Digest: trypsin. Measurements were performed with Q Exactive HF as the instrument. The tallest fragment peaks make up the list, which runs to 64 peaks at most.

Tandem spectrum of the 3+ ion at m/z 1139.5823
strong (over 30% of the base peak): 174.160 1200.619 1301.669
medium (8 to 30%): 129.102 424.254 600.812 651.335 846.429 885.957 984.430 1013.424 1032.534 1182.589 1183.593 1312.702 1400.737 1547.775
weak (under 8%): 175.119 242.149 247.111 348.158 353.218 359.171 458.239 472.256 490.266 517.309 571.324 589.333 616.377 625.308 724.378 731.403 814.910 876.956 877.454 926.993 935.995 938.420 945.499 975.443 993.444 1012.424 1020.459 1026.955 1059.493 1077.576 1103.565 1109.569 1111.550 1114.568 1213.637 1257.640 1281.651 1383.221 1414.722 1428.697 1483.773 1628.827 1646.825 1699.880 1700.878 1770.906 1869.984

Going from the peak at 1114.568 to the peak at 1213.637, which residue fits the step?
Peak-to-peak difference 99.069; matches valine (V), residue mass 99.068.

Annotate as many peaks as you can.
175.119 is y1 +R; 517.309 is y4 +QTI; 616.377 is y5 +V; 731.403 is y6 +D; 846.429 is y7 +D; 945.499 is y8 +V; 1032.534 is y9 +S; 1103.565 is y10 +A; 1200.619 is y11 +P; 600.812 is y11(2+); 1301.669 is y12 +T; 651.335 is y12(2+); 1400.737 is y13 +V; 1547.775 is y14 +M[Oxidation]; 1646.825 is y15 +V; 1414.722 is y27(2+); 242.149 is b3 +VAA; 589.333 is b6 +FSI; 1114.568 is b11; 1213.637 is b12 +V; 1312.702 is b13 +V; 1699.880 is b17; 1770.906 is b18 +A; 885.957 is b18(2+); 1869.984 is b19 +V; 1183.593 is y11-17; 1483.773 is y14-64; 1628.827 is y15-18; 814.910 is y15-18(2+); 458.239 is b5-18; 571.324 is b6-18; 876.956 is b18-18(2+); 877.454 is b18-17(2+); 247.111 is VM[Oxidation] internal; 348.158 is M[Oxidation]VT internal; 625.308 is PGYHAV internal; 1700.878 is b17+i

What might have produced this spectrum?
VAAFSIPGYHAVVTGTQAVM[Oxidation]VTPASVDDVQTIR
Match confidence: highly likely
Not ruled out: none found

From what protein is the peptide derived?
KxYKxGKxW signal peptide domain-containing protein (JH395_08310, A0AAX1K6T1, Lactiplantibacillus plantarum), residues 2040 to 2072; number of other genes with the same peptide: 4.

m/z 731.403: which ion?
That peak, m/z 731.403, is y6: the last 6 residues (DVQTIR), charge 1+.

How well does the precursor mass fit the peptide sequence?
Calculation gives m/z 1139.5888, hence an error of -5.7 ppm.